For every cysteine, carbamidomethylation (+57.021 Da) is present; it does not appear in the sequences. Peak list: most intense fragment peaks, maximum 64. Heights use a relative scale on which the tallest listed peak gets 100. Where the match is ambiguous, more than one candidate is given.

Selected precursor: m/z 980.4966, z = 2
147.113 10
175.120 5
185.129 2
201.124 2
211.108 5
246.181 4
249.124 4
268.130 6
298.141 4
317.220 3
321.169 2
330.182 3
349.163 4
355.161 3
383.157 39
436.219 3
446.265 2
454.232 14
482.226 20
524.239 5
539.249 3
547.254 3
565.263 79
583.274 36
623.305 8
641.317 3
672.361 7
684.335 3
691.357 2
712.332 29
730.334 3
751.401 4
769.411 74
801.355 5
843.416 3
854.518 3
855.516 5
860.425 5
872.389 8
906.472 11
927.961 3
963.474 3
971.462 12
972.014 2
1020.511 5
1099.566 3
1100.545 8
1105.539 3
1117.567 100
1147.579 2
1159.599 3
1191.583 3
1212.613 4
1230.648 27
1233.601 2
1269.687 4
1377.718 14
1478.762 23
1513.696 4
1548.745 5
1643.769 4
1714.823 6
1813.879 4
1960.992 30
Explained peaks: y1 +K at 147.11 | y2 +V at 246.18 | y3 +A at 317.22 | y4 +E at 446.27 | y6 +PE at 672.36 | y7 +P at 769.41 | y8 +H at 906.47 | y9 +N at 1020.51 | y10 +P at 1117.57 | y11 +L at 1230.65 | y12 +F at 1377.72 | y13 +T at 1478.76 | b2 +IN[Ammonia-loss] at 211.11 | b3 +G at 268.13 | b4 +D at 383.16 | b5 +V at 482.23 | b6 +T at 583.27 | b7 +F at 730.33 | b11 at 1191.58 | b15 at 1643.77 | b16 +A at 1714.82 | b17 +V at 1813.88 | y7-H2O at 751.40 | y10-H2O at 1099.57 | y10-NH3 at 1100.55 | b6-H2O at 565.26 | b7-H2O at 712.33 | b13-H2O²⁺ at 684.34 | a4 at 355.16 | a5 at 454.23 | int(VT) at 201.12 | int(TF) at 249.12 | int(PNH) at 349.16 | int(PPEEA) at 524.24 | int(PPEEAV) at 623.31
Candidate peptides:
1. IN[Ammonia-loss]GDVTFLPNHPPEEAVK | likely, 75%
2. other | unlikely, 25%
Precursor neutral mass: 1958.979 Da

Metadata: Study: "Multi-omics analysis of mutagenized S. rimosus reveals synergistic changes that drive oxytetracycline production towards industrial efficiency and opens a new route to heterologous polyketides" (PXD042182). The sample was prepared from Streptomyces rimosus subsp. rimosus. Cleavage enzyme: trypsin. The instrument used was Q Exactive HF. These are deconvoluted peaks, so an ion of higher charge, the precursor included, can appear at its 1+ m/z.